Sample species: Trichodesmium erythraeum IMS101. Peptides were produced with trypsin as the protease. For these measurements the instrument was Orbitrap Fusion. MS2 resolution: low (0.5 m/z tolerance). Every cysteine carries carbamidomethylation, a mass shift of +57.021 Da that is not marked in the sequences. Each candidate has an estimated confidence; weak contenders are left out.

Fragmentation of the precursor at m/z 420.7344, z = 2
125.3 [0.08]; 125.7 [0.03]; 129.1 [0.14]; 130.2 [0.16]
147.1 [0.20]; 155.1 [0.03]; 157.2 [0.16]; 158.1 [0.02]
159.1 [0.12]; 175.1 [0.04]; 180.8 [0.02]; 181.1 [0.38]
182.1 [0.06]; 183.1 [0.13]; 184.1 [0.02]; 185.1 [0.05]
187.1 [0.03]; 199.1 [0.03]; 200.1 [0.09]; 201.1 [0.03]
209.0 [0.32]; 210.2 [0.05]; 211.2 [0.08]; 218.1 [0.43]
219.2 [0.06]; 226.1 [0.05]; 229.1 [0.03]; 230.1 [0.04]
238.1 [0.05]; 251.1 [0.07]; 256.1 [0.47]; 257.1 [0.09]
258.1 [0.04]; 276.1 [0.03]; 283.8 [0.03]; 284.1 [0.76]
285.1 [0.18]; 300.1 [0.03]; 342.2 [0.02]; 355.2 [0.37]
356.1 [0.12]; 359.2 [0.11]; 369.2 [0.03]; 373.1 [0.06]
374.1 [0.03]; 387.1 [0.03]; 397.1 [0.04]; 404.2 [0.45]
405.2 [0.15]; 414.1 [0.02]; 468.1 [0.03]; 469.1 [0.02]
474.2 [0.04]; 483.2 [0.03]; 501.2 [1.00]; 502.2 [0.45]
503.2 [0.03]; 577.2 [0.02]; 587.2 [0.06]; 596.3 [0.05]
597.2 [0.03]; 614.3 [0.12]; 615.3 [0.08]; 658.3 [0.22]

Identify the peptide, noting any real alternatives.
EPLPWAK, almost certain

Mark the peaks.
501.2: y4 | 502.2: y4 isotope | 404.2: y3 | 218.1: y2 | 209.0: b2-H2O | 147.1: y1 | 405.2: y3 isotope | 129.1: y1-H2O | 614.3: y5 | 159.1: immonium W | 200.1: y2-H2O | 199.1: a2 | 483.2: y4-H2O

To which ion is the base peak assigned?
Ion: y4. m/z: 501.2. Corresponds to the last 4 residues (PWAK), charge 1+.

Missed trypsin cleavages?
None present.